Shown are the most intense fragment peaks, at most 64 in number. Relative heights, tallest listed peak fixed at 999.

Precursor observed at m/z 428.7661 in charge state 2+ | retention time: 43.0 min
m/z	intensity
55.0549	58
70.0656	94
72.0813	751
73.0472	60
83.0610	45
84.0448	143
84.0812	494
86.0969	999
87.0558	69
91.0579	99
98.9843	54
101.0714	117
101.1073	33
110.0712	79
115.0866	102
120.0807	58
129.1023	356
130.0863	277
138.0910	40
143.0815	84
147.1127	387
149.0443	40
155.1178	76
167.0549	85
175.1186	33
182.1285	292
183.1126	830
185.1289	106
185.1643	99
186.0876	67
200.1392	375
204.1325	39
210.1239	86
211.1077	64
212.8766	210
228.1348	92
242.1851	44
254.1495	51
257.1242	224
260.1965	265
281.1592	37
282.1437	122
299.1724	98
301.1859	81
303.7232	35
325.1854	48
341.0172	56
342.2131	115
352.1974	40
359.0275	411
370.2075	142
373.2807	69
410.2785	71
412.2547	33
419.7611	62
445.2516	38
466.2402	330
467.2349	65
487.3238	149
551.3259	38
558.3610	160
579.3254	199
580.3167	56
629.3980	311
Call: QVAANILK, confident, 99%
Formula: C38H69N11O11 | Calculated mass: 855.5178 Da | Intensity explained: 67% | Bonds covered: 6 of 7 | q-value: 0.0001 | From protein: Ribonuclease Y (rny, A0A3F3HFS2) | Order not fixed by the main ion series: Q1-V2
Peak assignments: 72.0813 -> imm. V; 84.0448 -> imm. Q-NH3; 84.0812 -> imm. K-NH3; 86.0969 -> imm. L/I; 87.0558 -> imm. N; 101.0714 -> a1; 101.1073 -> imm. K; 115.0866 -> internal AA-CO; 129.1023 -> y1-H2O; 130.0863 -> y1-NH3; 143.0815 -> internal AA; 147.1127 -> y1; 186.0876 -> internal AN; 200.1392 -> a2; 210.1239 -> b2-H2O; 211.1077 -> b2-NH3; 228.1348 -> b2; 242.1851 -> y2-H2O; 257.1242 -> internal AAN; 260.1965 -> y2; 281.1592 -> b3-H2O; 282.1437 -> b3-NH3; 299.1724 -> b3; 342.2131 -> a4; 352.1974 -> b4-H2O; 370.2075 -> b4; 373.2807 -> y3; 412.2547 -> internal ANIL; 419.7611 -> parent-H2O²⁺; 466.2402 -> b5-H2O; 487.3238 -> y4; 558.3610 -> y5; 579.3254 -> b6-H2O; 629.3980 -> y6

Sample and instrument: Sample species: Fructobacillus tropaeoli. Sample conditions: strain: CRL 2034; material: cell-free extract; medium: MRSf; time: 24 h growth; extract: size-exclusion chromatography selenium peak fraction, trypsin digest. Proteins were cut into peptides with trypsin. Setup: Q Exactive HF, HCD.